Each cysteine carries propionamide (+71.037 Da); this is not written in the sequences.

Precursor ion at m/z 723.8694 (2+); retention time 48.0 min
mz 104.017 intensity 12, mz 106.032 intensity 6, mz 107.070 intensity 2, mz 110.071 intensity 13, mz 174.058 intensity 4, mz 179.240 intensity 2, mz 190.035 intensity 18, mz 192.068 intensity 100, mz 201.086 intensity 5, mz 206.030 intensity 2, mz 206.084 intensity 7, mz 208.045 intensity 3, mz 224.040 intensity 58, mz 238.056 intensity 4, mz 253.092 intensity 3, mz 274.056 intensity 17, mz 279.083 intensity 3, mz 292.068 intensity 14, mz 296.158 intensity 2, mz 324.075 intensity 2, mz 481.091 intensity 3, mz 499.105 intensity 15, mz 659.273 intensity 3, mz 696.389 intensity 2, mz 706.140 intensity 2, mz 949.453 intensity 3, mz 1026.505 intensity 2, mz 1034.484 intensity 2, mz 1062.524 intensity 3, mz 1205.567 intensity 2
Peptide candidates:
- EALALEEDLTSQK - 90%
Mods: none
Monoisotopic mass: 1445.7250 Da
Precursor error: -0.5 ppm
Explained intensity: 4%
Backbone bonds with an ion: 3 of 12
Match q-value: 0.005
Protein: Rho guanine nucleotide exchange factor 40 (Arhgef40, Q3UPH7)
Organism: Mus musculus
Neutral mass: 1445.724 Da
Peak assignments:
mz,ion
201.09,b2
296.16,b3-H2O
949.45,y8
1062.52,y9

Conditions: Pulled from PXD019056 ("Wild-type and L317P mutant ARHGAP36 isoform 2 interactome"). Organism: Mus musculus. Recorded for this sample: strain: NIH-3T3; material: fibroblast cells; treatment: retroviral transduction of ARHGAP36-LAP; time: 24 hours after transduction; medium: DMEM with 10% calf serum; extract: LAP tandem affinity purification (anti-GFP and S-protein beads), on-bead digest. Peptides were produced with trypsin as the protease.